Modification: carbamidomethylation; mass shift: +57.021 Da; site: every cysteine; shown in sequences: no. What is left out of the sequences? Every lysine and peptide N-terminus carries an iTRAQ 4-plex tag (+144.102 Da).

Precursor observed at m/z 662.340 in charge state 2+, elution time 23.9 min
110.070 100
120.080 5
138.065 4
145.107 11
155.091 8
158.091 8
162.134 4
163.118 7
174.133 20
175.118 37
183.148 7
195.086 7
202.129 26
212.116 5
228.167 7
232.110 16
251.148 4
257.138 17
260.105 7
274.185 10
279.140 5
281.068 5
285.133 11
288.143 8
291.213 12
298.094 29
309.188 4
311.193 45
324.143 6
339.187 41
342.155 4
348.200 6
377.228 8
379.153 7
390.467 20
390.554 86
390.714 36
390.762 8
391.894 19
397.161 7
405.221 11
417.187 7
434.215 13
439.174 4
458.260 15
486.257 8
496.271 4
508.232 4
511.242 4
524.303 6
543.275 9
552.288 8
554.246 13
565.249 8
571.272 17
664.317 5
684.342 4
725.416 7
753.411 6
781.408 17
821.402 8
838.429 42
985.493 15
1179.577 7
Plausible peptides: {"GHFGPIHCVR": "99%"}
PTMs: only the fixed ones | Theoretical neutral mass: 1322.6788 Da | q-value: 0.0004 | Source protein: Serine-threonine kinase receptor-associated protein (STRAP, Q9Y3F4) | Position in protein: 263-272 | Protein's organism: Homo sapiens
Peak identities: 110.07: Imm-H; 311.19: a_2; 838.43: y_7; 339.19: b_2; 175.12: y_1; 298.09: int(HC); 202.13: b_1; 174.13: a_1; 571.27: y_4; 781.41: y_6; 257.14: int(HF-CO); 232.11: int(CV-CO); 458.26: a_3; 985.49: y_8; 434.22: y_3; 554.25: y_4-NH3; 285.13: int(HF); 145.11: whole tag; 405.22: int(GPIH); 274.19: y_2; 543.28: b_4; 158.09: y_1-NH3; 821.40: y_7-NH3; 486.26: b_3; 725.42: a_6; 260.11: int(CV); 397.16: int(HCV); 417.19: y_3-NH3; 753.41: b_6; 348.20: int(PIH); 120.08: Imm-F; 251.15: int(IH); 508.23: int(PIHC); 342.16: int(HFG)

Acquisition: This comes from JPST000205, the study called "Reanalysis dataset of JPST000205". Derived from Homo sapiens. The sample: strain: HCT116; material: cells; health: colorectal cancer; itraq mix: metastatic clone (116, 117) vs non-metastatic parent clone (114, 115). The digesting enzyme was trypsin. Acquisition was done on LTQ Orbitrap Velos.